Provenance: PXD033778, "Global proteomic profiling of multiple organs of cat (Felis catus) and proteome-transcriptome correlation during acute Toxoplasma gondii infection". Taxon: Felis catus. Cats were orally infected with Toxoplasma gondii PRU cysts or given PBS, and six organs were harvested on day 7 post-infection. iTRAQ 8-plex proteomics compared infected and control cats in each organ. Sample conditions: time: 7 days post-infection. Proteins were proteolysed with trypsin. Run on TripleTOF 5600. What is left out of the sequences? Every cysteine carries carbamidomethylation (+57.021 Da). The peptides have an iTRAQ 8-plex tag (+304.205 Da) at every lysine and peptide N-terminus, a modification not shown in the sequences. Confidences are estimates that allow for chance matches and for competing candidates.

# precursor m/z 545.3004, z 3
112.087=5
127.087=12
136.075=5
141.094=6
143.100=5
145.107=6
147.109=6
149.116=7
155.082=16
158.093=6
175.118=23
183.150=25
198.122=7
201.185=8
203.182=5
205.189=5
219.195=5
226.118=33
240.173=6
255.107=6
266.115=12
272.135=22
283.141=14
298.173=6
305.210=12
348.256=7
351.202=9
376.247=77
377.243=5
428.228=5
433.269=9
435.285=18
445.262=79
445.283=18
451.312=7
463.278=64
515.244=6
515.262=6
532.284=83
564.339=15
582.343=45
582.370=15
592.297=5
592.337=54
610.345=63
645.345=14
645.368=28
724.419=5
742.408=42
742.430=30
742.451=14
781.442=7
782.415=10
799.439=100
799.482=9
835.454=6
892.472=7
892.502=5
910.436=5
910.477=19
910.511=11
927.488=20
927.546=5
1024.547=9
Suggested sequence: ASFPQGPISGVNR
Confidence in the match: 0.99
Alternatives: none in contention
PTMs: only the fixed ones
Elemental formula: C65[13C]7H116N21[15N]O21
Mass error: -5.9 ppm
Intensity explained: 75%
Bonds covered: 9 of 12
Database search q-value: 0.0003
Assigned peaks:
112.087=5 <immonium R-NH3>
127.087=12 <int. GP-CO>
136.075=5 <unassigned>
141.094=6 <unassigned>
143.100=5 <unassigned>
145.107=6 <unassigned>
147.109=6 <unassigned>
149.116=7 <unassigned>
155.082=16 <int. GP>
158.093=6 <y1-NH3>
175.118=23 <y1>
183.150=25 <unassigned>
198.122=7 <int. PQ-CO>
201.185=8 <unassigned>
203.182=5 <unassigned>
205.189=5 <unassigned>
219.195=5 <unassigned>
226.118=33 <int. PQ>
240.173=6 <unassigned>
255.107=6 <unassigned>
266.115=12 <unassigned>
272.135=22 <y2-NH3>
283.141=14 <int. PQG>
298.173=6 <int. PIS>
305.210=12 <cleaved tag>
348.256=7 <a1>
351.202=9 <unassigned>
376.247=77 <b1>
377.243=5 <unassigned>
428.228=5 <y4-NH3>
433.269=9 <unassigned>
435.285=18 <a2>
445.262=79 <b2-H2O>
445.283=18 <unassigned>
451.312=7 <unassigned>
463.278=64 <b2>
515.244=6 <unassigned>
515.262=6 <y5-NH3>
532.284=83 <y5>
564.339=15 <unassigned>
582.343=45 <a3>
582.370=15 <unassigned>
592.297=5 <unassigned>
592.337=54 <b3-H2O>
610.345=63 <b3>
645.345=14 <unassigned>
645.368=28 <y6>
724.419=5 <unassigned>
742.408=42 <y7>
742.430=30 <unassigned>
742.451=14 <unassigned>
781.442=7 <unassigned>
782.415=10 <y8-NH3>
799.439=100 <y8>
799.482=9 <unassigned>
835.454=6 <b5>
892.472=7 <b6>
892.502=5 <unassigned>
910.436=5 <unassigned>
910.477=19 <y9-NH3>
910.511=11 <unassigned>
927.488=20 <y9>
927.546=5 <unassigned>
1024.547=9 <y10>